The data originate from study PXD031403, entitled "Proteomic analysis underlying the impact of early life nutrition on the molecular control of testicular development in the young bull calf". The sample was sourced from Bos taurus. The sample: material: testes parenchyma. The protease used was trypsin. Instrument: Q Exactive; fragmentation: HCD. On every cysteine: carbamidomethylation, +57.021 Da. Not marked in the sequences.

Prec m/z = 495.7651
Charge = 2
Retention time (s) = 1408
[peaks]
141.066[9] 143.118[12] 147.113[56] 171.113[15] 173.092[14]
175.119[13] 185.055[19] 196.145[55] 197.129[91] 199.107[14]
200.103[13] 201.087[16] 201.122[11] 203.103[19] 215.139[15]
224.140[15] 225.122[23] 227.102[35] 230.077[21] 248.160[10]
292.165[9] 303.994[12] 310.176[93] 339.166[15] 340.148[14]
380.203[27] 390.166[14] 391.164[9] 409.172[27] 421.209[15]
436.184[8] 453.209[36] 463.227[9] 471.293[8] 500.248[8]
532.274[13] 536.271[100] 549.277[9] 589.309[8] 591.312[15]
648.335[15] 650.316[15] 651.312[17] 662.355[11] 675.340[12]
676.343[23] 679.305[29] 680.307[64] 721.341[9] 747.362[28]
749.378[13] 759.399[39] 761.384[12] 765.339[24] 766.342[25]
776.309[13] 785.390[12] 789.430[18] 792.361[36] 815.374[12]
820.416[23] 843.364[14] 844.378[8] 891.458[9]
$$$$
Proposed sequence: VAATSIEGSR 90%
PTMs: none
Formula: C40H71N13O16
Precursor mass error: +1.5 ppm
Intensity explained: 8%
Bonds covered: 5 of 9
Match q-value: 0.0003
Protein match: A-kinase anchoring protein 12 (AKAP12, A0A3Q1MSB2)
Residues: 1605-1614
Protein's organism: Bos taurus
Neutral mass: 989.516 Da
Marked peaks: {"y1 +R": 175.119, "y6": 648.335, "y7 +T": 749.378, "y8 +A": 820.416, "y9 +A": 891.458, "b2 +VA": 171.113, "b3-H2O": 224.140, "a2": 143.118}